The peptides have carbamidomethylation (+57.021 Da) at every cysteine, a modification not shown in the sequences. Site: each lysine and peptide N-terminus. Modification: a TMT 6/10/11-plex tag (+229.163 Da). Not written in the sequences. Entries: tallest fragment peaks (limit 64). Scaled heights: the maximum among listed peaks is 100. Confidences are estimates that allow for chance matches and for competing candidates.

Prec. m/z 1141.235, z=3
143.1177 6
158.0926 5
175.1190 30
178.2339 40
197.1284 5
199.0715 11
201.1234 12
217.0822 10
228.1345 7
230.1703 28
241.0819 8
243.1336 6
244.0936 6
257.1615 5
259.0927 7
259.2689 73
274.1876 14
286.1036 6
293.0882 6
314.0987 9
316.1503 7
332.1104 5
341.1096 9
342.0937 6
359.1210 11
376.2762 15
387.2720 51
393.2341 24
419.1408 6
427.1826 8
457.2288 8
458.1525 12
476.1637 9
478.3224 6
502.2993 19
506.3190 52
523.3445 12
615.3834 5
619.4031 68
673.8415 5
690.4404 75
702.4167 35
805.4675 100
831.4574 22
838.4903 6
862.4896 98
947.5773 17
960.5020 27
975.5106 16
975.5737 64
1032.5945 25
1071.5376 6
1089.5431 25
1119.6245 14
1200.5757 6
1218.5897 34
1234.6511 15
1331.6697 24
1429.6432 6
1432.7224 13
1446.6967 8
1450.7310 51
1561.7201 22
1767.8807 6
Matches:
#1 YLLANGLGSDTDIAVQDDIEEEESLDIVR (secure)
Theoretical neutral mass: 3420.6987 Da
Bond coverage: 17 of 28
Protein match: Ribosome hibernation promotion factor (yvyD, P28368)
Taxon: Bacillus subtilis
Precursor neutral mass: 3420.683 Da
Order not shown by the fragments: N5-Q16
Fragment matches:
* 690.4404 = b4+
* 619.4031 = b3+
* 506.3190 = b2+
* 387.2720 = y3+
* 702.4167 = y6+
* 1218.5897 = y10+
* 175.1190 = y1+
* 230.1703 = whole tag
* 960.5020 = y8+
* 1089.5431 = y9+
* 1331.6697 = y11+
* 393.2341 = b1+
* 831.4574 = y7+
* 1561.7201 = y13+
* 502.2993 = y4+
* 274.1876 = y2+
* 1432.7224 = b12-NH3+
* 201.1234 = internal SL
* 199.0715 = internal DT-H2O
* 359.1210 = internal QDD
* 217.0822 = internal DT
* 314.0987 = internal DTD-H2O
* 241.0819 = internal EE-H2O
* 1446.6967 = y12+
* 316.1503 = internal SLD
* 259.0927 = internal EE
* 228.1345 = internal VQ
* 243.1336 = internal IE
* 244.0936 = internal QD
* 1200.5757 = y10-H2O+
* 478.3224 = a2+
* 419.1408 = internal SDTD
* 1071.5376 = y9-H2O+
* 615.3834 = y5+
* 332.1104 = internal DTD
* 257.1615 = y2-NH3+
* 158.0926 = y1-NH3+

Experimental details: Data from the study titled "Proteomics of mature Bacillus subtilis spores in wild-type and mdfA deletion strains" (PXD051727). Organism: Bacillus subtilis PY79. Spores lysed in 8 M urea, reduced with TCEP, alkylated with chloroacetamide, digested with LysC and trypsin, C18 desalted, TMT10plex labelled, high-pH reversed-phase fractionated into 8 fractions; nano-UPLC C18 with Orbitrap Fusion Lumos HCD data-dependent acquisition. Experimental condition: strain: PY79; material: mature spores; extract: high pH reversed-phase peptide fraction; fraction: 1. The protease used was trypsin.